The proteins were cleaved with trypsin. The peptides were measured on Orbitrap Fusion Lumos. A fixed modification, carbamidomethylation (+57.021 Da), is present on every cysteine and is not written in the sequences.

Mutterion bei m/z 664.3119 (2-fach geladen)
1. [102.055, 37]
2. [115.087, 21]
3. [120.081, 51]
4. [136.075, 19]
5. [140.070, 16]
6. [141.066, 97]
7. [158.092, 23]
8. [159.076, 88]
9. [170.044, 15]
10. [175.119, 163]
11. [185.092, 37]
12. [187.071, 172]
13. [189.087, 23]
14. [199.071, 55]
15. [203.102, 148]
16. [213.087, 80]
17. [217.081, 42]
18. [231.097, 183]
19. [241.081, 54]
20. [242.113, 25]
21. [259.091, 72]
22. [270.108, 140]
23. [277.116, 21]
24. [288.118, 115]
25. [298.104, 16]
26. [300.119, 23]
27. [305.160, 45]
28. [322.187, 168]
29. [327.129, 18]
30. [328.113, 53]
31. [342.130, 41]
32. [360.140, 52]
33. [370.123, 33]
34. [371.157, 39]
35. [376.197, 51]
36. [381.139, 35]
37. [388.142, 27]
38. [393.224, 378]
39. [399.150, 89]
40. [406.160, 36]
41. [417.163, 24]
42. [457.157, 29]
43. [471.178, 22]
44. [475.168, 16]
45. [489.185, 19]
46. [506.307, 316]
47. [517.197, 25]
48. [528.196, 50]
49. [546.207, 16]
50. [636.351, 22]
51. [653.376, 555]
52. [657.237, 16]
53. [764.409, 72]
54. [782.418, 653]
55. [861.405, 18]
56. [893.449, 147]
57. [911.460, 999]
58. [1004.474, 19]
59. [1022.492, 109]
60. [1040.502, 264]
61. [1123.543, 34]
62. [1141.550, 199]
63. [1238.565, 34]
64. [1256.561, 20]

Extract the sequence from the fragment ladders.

Neutral precursor mass: 1326.609 Da, from m/z 664.3119 at charge 2+.

In the y series, reading runs from the C-terminus and begins at water plus a proton (19.018):
y1 175.119: +156.101 = R
y2 322.187: +147.068 = F
y3 393.224: +71.037 = A
y4 506.307: +113.083 = L/I
y5 653.376: +147.069 = F
y6 782.418: +129.042 = E
y7 911.460: +129.042 = E
y8 1040.502: +129.042 = E
y9 1141.550: +101.048 = T
Gap from the last y ion to MH+: 186.07 = a gap, perhaps W, or A + D, or E + G

b series from the N-terminal end, starting value H+ (1.007):
b? 187.071: +186.064 = a gap, perhaps W, or A + D, or E + G
b? 288.118: +101.047 = T
b? 417.163: +129.045 = E
b? 546.207: +129.044 = E

Sequence with mass gaps: <gap 186.064>TEEEFLAFR. I and L are not distinguished.

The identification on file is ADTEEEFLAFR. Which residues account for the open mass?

- AD: calculated 186.064, observed 186.064
The peptide's calculated mass is 1326.609 Da.

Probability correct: 99%
Ions assigned: 175.119 = y1, 322.187 = y2, 393.224 = y3, 506.307 = y4, 653.376 = y5, 782.418 = y6, 911.460 = y7, 1040.502 = y8, 1141.550 = y9, 187.071 = b2, 288.118 = b3, 417.163 = b4, 546.207 = b5, 158.092 = y1-NH3, 305.160 = y2-NH3, 376.197 = y3-NH3, 636.351 = y5-NH3, 764.409 = y6-H2O, 893.449 = y7-H2O, 1022.492 = y8-H2O, 1123.543 = y9-H2O, 1238.565 = y10-H2O, 270.108 = b3-H2O, 399.150 = b4-H2O, 528.196 = b5-H2O, 657.237 = b6-H2O, 159.076 = a2, 189.087 = int. DT-CO, 199.071 = int. DT-H2O, 203.102 = int. TE-CO, 213.087 = int. TE-H2O, 217.081 = int. DT, 231.097 = int. TE, 241.081 = int. EE-H2O, 259.091 = int. EE, 277.116 = int. EF, 342.130 = int. TEE-H2O, 360.140 = int. TEE, 406.160 = int. EEF, 475.168 = int. DTEE, 489.185 = int. TEEE, 102.055 = immonium E, 120.081 = immonium F